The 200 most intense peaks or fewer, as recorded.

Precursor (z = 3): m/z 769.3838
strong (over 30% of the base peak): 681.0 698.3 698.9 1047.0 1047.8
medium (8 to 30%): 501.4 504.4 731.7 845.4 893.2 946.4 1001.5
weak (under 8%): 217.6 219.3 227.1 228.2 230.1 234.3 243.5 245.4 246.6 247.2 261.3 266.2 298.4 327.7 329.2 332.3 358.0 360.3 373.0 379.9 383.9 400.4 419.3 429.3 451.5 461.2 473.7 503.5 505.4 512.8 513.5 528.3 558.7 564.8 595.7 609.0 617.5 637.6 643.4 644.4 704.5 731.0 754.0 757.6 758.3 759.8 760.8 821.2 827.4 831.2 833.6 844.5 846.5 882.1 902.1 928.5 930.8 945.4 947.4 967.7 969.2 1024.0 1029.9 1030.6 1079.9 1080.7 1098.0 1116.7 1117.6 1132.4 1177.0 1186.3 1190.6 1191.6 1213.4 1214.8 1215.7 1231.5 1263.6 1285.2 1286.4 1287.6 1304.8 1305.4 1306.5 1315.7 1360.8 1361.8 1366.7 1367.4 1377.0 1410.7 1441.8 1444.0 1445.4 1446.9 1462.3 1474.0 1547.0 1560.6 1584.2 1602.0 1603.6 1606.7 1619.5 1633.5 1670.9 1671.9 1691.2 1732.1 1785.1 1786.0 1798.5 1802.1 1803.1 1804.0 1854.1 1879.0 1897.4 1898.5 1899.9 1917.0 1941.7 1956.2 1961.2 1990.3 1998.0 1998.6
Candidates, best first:
1. TQAQVDAMTPFDPAESLPFIK - secure
Molecular formula: C104H160N24O33S
Monoisotopic mass: 2305.1300 Da
Precursor error: -0.2 ppm
Protein match: Uroporphyrinogen decarboxylase (hemE, B1XIF6)
Location: 106-126
Measured neutral mass: 2305.130 Da
Order not shown by the fragments: T1-V5, A7-M8, P10-F11, P13-A14, S16-L17, P18-F19
Interpreted peaks: y9^2 at 501.4 | y4 at 504.4 | y4 13C at 505.4 | b10-H2O^2 at 513.5 | b5 at 528.3 | b6 at 643.4 | b12-H2O^2 at 644.4 | y12^2 at 681.0 | y6 at 704.5 | y13^2 at 731.7 | b8-H2O at 827.4 | y7 at 833.6 | b8 at 845.4 | b8 13C at 846.5 | b17-H2O^2 at 893.2 | b17^2 at 902.1 | b9-H2O at 928.5 | b9 at 946.4 | b9 13C at 947.4 | y9 at 1001.5 | b19^2 at 1024.0 | b20^2 at 1080.7 | b11 at 1190.6 | b11 13C at 1191.6 | y12 at 1360.8 | y12 13C at 1361.8

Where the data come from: The study covers Synechococcus sp. and Picosynechococcus sp. PCC 7002. The sample: strain: PCC 7002; material: cells; medium: A+ medium, 37 °C, continuous light; treatment: biotin-phenol 2.5 mM 30 min then H2O2 10 mM 1 min (APEX2 labelling); extract: streptavidin enrichment of biotinylated proteins, on-bead trypsin digest. Digested with trypsin. MS used: Q Exactive HF-X. Fragment masses are of low resolution, good to about 0.5 m/z.